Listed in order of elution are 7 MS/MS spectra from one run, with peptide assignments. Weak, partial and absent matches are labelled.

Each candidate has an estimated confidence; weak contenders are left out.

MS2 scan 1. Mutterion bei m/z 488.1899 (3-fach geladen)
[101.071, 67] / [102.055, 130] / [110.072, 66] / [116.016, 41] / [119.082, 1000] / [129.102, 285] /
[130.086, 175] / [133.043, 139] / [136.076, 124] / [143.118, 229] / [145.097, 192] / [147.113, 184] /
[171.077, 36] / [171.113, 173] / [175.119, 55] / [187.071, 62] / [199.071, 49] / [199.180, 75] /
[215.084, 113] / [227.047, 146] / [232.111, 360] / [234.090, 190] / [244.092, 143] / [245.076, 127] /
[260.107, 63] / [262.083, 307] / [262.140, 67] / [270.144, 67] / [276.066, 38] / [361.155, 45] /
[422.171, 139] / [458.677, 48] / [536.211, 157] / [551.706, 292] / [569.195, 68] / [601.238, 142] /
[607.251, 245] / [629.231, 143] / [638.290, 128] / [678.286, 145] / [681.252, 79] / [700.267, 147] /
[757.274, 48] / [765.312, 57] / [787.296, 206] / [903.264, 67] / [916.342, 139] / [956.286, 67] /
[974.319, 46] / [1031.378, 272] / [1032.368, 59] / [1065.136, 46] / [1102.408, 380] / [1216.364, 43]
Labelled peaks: {"147.113": "y_1", "262.140": "y_2", "422.171": "y_3", "536.211": "y_4", "607.251": "y_5", "678.286": "y_6", "765.312": "y_7", "916.342": "y_8", "458.677": "y_8^2", "1031.378": "y_9", "1102.408": "y_10", "551.706": "y_10^2", "601.238": "y_11^2", "681.252": "y_12^2", "262.083": "b_2", "361.155": "b_3", "129.102": "y_1-H2O", "130.086": "y_1-NH3", "234.090": "a_2", "133.043": "C(cam) immonium"}
Best hit: TC(cam)VADESAANC(cam)DK + a sodium ion in place of a proton (+21.982 Da) (site open)
Est. probability: 0.90

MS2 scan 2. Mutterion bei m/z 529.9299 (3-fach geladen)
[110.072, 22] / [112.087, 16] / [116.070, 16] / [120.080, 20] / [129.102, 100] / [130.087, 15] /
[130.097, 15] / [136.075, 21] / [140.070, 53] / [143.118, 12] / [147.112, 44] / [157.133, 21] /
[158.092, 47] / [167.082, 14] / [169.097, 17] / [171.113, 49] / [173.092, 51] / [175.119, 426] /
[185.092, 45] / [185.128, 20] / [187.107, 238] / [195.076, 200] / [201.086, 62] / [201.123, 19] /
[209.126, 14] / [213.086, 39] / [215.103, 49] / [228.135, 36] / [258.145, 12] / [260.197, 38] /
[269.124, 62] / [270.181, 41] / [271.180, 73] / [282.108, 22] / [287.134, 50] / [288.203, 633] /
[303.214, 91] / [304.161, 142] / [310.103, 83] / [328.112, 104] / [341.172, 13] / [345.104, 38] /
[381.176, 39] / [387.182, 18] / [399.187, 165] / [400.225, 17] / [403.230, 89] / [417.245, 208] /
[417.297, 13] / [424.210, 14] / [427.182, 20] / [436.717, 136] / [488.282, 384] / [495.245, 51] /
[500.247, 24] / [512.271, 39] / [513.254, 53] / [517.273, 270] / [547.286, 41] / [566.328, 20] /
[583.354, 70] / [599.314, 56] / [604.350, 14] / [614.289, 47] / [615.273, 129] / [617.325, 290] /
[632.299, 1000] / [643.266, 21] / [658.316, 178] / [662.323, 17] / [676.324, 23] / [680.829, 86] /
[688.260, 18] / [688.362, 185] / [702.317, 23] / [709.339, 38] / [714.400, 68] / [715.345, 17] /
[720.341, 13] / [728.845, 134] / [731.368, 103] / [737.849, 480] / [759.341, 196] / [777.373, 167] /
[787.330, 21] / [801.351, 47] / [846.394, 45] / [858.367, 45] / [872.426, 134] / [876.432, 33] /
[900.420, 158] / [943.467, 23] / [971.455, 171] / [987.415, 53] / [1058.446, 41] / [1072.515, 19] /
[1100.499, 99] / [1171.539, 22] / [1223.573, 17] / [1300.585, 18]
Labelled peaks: {"175.119": "y_1", "304.161": "y_2", "417.245": "y_3", "209.126": "y_3^2", "488.282": "y_4", "617.325": "y_5", "688.362": "y_6", "680.829": "y_12^2", "709.339": "y_13^2", "737.849": "y_14^2", "171.113": "b_2", "228.135": "b_3", "801.351": "b_8", "900.420": "b_9", "971.455": "b_10", "1100.499": "b_11", "1171.539": "b_12", "158.092": "y_1-NH3", "287.134": "y_2-NH3", "599.314": "y_5-H2O", "728.845": "y_14-H2O^2", "143.118": "a_2", "872.426": "a_9", "943.467": "a_10", "110.072": "H immonium", "112.087": "R-NH3 immonium", "136.075": "Y immonium"}
Best hit: IGGH(ox)GAEYVAEALER
Est. probability: 0.65

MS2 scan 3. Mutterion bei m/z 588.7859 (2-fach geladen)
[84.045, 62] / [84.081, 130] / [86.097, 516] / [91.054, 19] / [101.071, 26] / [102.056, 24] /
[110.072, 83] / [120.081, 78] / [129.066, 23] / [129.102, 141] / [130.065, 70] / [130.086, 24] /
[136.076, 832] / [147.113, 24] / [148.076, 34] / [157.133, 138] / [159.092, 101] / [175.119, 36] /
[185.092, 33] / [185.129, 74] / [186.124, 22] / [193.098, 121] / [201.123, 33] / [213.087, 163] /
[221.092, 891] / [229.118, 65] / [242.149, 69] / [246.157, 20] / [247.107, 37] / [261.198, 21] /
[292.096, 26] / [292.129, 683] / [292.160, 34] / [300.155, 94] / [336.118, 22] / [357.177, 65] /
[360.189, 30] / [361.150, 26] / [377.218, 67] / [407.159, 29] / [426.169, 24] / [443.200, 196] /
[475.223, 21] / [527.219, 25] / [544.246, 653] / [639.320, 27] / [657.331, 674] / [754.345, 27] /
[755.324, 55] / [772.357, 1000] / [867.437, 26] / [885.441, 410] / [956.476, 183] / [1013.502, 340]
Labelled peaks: {"175.119": "y_1", "443.200": "y_4", "544.246": "y_5", "657.331": "y_6", "772.357": "y_7", "885.441": "y_8", "956.476": "y_9", "1013.502": "y_10", "221.092": "b_2", "292.129": "b_3", "426.169": "y_4-NH3", "527.219": "y_5-NH3", "639.320": "y_6-H2O", "754.345": "y_7-H2O", "755.324": "y_7-NH3", "867.437": "y_8-H2O", "193.098": "a_2", "101.071": "int GA-CO", "129.066": "int GA", "157.133": "int AL-CO", "185.129": "int AL", "201.123": "int LD-CO", "229.118": "int LD", "242.149": "int GAL", "300.155": "int ALD", "357.177": "int GALD", "86.097": "L/I immonium", "136.076": "Y immonium"}
Best hit: YGALDLTN(-nh3)NGR
Est. probability: 0.35
Other candidates: YGALDLTNN(-nh3)GR - 0.35
The doubt is over which residue is modified.

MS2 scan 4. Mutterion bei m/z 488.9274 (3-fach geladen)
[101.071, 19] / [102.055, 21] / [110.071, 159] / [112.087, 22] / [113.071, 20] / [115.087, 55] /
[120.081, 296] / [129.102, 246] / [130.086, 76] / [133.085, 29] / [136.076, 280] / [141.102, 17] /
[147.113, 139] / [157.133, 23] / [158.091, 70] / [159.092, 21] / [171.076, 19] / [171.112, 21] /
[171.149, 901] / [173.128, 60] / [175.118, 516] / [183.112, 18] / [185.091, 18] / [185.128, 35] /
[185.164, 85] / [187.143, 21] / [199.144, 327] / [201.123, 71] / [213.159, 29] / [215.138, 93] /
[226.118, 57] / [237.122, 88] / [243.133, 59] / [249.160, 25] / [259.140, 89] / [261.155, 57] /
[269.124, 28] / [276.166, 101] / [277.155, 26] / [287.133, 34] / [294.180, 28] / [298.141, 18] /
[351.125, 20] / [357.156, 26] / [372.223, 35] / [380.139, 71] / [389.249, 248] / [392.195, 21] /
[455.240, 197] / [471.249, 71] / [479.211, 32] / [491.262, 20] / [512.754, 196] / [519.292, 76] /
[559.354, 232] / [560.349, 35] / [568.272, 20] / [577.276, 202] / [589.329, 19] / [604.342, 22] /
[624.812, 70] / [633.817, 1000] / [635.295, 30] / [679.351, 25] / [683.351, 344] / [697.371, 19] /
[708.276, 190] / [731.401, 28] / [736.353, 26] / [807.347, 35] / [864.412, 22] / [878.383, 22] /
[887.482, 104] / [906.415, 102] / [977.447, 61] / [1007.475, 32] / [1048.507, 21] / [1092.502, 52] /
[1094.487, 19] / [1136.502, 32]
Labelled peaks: {"175.118": "y_1", "276.166": "y_2", "389.249": "y_3", "559.354": "y_5", "731.401": "y_7", "512.754": "y_10^2", "577.276": "y_11^2", "633.817": "y_12^2", "683.351": "y_13^2", "199.144": "b_2", "635.295": "b_6", "906.415": "b_9", "977.447": "b_10", "158.091": "y_1-NH3", "259.140": "y_2-NH3", "372.223": "y_3-NH3", "1007.475": "y_10-NH3", "568.272": "y_11-H2O^2", "624.812": "y_12-H2O^2", "171.149": "a_2", "171.112": "int AV", "185.164": "int VI-CO", "187.143": "int LT-CO", "213.159": "int VI", "215.138": "int LT", "243.133": "int IE", "351.125": "int D(na)GVG", "380.139": "int IED(na)", "479.211": "int VIED(na)", "102.055": "E immonium", "112.087": "R-NH3 immonium"}
Best hit: VVIEDGVGDAVLTR, carrying a sodium ion in place of a proton (+21.982 Da) at an undetermined site
Est. probability: 0.90

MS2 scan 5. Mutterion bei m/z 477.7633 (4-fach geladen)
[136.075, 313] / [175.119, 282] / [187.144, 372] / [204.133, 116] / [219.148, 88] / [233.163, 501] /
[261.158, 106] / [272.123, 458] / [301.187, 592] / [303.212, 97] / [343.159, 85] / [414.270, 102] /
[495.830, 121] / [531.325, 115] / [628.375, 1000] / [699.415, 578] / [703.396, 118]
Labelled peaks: {"175.119": "y_1", "303.212": "y_2", "531.325": "y_4", "628.375": "y_5", "699.415": "y_6", "187.144": "a_2", "233.163": "int LF-CO", "261.158": "int LF", "272.123": "int VN(deam)G", "343.159": "int N(deam)GVA"}
Best hit: TILFDTFVN(deam)GVAPVEKR via the M+1 peak
Est. probability: 0.85
Residues whose order the peaks leave open: T1-V11, V14-E15

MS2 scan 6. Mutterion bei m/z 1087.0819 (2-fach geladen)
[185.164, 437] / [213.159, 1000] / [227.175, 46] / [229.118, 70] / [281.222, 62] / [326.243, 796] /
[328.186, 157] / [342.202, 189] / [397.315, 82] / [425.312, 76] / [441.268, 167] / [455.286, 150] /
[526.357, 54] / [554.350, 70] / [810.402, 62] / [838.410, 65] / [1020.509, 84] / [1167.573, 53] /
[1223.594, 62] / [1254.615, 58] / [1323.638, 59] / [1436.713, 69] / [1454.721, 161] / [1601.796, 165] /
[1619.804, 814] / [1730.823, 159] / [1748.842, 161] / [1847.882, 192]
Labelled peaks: {"838.410": "y_7", "1223.594": "y_10", "1619.804": "y_14", "810.402": "y_14^2", "1748.842": "y_15", "1847.882": "y_16", "213.159": "b_2", "326.243": "b_3", "425.312": "b_4", "554.350": "b_5", "1601.796": "y_14-H2O", "1730.823": "y_15-H2O", "185.164": "a_2", "397.315": "a_4", "526.357": "a_5", "227.175": "int LI", "229.118": "int VE", "342.202": "int IVE", "455.286": "int LIVE"}
Best hit: VLIVEPEGIKQEHTFSSLF
Est. probability: 0.90
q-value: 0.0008
Residues whose order the peaks leave open: V1-L2, P6-I9, K10-E12, H13-F19

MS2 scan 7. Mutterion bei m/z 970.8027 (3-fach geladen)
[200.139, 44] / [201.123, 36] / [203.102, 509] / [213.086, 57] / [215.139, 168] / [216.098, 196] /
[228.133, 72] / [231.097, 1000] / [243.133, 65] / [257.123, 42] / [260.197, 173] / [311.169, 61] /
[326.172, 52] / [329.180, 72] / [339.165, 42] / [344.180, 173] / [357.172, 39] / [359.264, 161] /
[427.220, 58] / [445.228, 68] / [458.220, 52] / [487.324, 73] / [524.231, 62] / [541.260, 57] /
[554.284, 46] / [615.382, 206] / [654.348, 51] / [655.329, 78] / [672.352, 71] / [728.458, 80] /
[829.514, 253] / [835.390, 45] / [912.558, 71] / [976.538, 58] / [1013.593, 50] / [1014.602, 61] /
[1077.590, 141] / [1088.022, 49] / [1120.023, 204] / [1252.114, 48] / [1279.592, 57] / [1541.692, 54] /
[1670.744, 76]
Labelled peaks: {"260.197": "y_2", "359.264": "y_3", "487.324": "y_4", "615.382": "y_5", "728.458": "y_6", "829.514": "y_7", "976.538": "y_8", "1077.590": "y_9", "1120.023": "y_18^2", "231.097": "b_2", "344.180": "b_3", "445.228": "b_4", "672.352": "b_6", "1279.592": "b_11", "1541.692": "b_13", "1670.744": "b_14", "1013.593": "y_9-CH4SO", "1088.022": "y_18-CH4SO^2", "213.086": "b_2-H2O", "326.172": "b_3-H2O", "427.220": "b_4-H2O", "541.260": "b_5-H2O", "654.348": "b_6-H2O", "655.329": "b_6-NH3", "203.102": "a_2", "200.139": "int NI-CO", "215.139": "int LT", "216.098": "int TN", "228.133": "int NI", "243.133": "int EL", "257.123": "int QQ", "311.169": "int LTN-H2O", "329.180": "int LTN", "458.220": "int ELTN", "1014.602": "y_9-CH4SO 13C"}
Best hit: TELTNIELLDDFDEYTM(ox)TIQQVIK, carrying a sodium ion in place of a proton (+21.982 Da) at an undetermined site
Est. probability: 0.90

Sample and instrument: The digest was prepared with trypsin. MS instrument: Q Exactive Plus.